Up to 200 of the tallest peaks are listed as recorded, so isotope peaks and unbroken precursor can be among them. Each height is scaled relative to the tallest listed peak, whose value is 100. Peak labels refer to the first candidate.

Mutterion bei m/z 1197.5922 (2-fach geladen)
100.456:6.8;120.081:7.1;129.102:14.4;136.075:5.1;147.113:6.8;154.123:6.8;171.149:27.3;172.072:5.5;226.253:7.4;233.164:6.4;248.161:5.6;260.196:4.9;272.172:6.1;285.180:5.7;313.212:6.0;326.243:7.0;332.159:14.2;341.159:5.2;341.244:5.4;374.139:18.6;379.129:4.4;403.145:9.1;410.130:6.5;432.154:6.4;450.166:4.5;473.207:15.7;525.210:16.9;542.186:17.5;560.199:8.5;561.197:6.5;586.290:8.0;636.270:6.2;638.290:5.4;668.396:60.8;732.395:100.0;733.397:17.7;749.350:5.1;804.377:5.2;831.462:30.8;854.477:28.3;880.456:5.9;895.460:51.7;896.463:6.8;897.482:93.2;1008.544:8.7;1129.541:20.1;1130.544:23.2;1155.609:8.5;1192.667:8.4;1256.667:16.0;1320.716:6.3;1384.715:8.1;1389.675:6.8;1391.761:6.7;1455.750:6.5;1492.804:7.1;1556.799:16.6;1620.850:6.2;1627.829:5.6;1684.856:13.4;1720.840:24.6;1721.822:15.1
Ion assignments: 147.113 -> y1 +K | 260.196 -> y2 +L | 732.395 -> y6 | 895.460 -> y7 +Y | 1008.544 -> y8 +I | 1155.609 -> y9 +F | 1256.667 -> y10 +T | 1384.715 -> y11 +Q | 1455.750 -> y12 +A | 1556.799 -> y13 +T | 1627.829 -> y14 +A | 1684.856 -> y15 +G | 129.102 -> y1-H2O | 668.396 -> y6-CH4SO | 831.462 -> y7-CH4SO | 1192.667 -> y10-CH4SO | 1320.716 -> y11-CH4SO | 1391.761 -> y12-CH4SO | 1492.804 -> y13-CH4SO | 1620.850 -> y15-CH4SO | 233.164 -> a2 | 374.139 -> int(PM(ox)E) | 379.129 -> int(SGSM(ox)) | 473.207 -> int(PM(ox)EV) | 586.290 -> int(PM(ox)EVL) | 120.081 -> imm(F) | 136.075 -> imm(Y) | 733.397 -> y6 iso1 | 896.463 -> y7 iso1
Peptide matches:
* FISGSM(ox)AGATAQTFIYPM(ox)EVLK (very strong)
PTMs: oxidation on M6 and oxidation on M18; Calculated monoisotopic mass: 2393.1647 Da; Precursor error: +2.1 ppm; Matched intensity: 53%; Backbone bonds with an ion: 12 of 21; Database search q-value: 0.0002; From protein: Mitochondrial adenyl nucleotide antiporter SLC25A24 (Slc25a24, Q8BMD8); Organism: Mus musculus; Neutral mass: 2393.170 Da; Residues the ladder does not order: F1-A7, P17-V20

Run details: Sampled organism(s): Mus musculus. A biotinylated, photoreactive chemoproteomics probe mimicking the osteogenic oxysterol 20(S)-hydroxycholesterol was used to map its protein interactors in membranes of living mouse fibroblasts. Probe pulldowns with competition by 20(S)-hydroxycholesterol and related sterols were quantified by TMT multiplexing or label-free analysis. Enzyme used for proteolysis: trypsin. MS2 fragmentation method: HCD.